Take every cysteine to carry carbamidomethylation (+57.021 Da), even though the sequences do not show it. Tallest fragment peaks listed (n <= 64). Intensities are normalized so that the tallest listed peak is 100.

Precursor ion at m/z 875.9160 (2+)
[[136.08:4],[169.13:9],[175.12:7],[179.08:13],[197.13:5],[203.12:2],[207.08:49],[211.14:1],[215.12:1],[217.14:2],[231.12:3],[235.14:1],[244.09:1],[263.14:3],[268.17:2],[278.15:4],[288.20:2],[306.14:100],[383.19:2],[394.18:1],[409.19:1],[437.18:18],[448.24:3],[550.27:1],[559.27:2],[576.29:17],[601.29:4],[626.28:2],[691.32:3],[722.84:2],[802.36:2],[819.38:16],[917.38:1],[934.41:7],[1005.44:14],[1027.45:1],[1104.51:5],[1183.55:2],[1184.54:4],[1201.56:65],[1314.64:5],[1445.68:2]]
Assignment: [Carbamyl]-YVMLPVADQDQCIR - 99%
Formula: C74H119N21O24S2 | Calculated monoisotopic mass: 1749.8178 Da | Precursor error: -0.2 ppm | Protein match: Haptoglobin (HP, P00738) | Protein's organism: Homo sapiens | Neutral mass: 1749.817 Da | Order not fixed by the main ion series: none
Peak identities:
- 306.14: b2+
- 1201.56: y10+
- 207.08: b1+
- 437.18: b3+
- 576.29: y4+
- 819.38: y6+
- 1005.44: y8+
- 179.08: a1+
- 169.13: int. PV-CO
- 934.41: y7+
- 175.12: y1+
- 1314.64: y11+
- 197.13: int. PV
- 1104.51: y9+
- 1184.54: y10-NH3+
- 278.15: a2+
- 601.29: y10++
- 136.08: imm(Y)
- 691.32: y5+
- 231.12: int. VM
- 448.24: y3+
- 383.19: int. PVAD
- 268.17: int. PVA
- 203.12: int. VM-CO
- 802.36: y6-NH3+
- 1445.68: y12+
- 559.27: y4-NH3+
- 1183.55: y10-H2O+
- 288.20: y2+
- 626.28: int. PVADQD
- 550.27: b4+
- 409.19: a3+
- 244.09: int. DQ
- 917.38: y7-NH3+
- 211.14: int. LP

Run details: The biological source of the sample is Homo sapiens. Tissue protein digested; peptides fractionated by basic reversed-phase LC into 12 fractions; label-free LC-MS/MS on Q Exactive (data-dependent acquisition), duplicate injections. Conditions of this sample: material: lung tissue; clinical group: adjacent non-tumor lung; method: label-free LC-MS/MS, Q Exactive, basic reversed-phase fractionation; fraction: bRPLC fraction 04. The proteins had been digested by trypsin. Note that fragmentation was by HCD.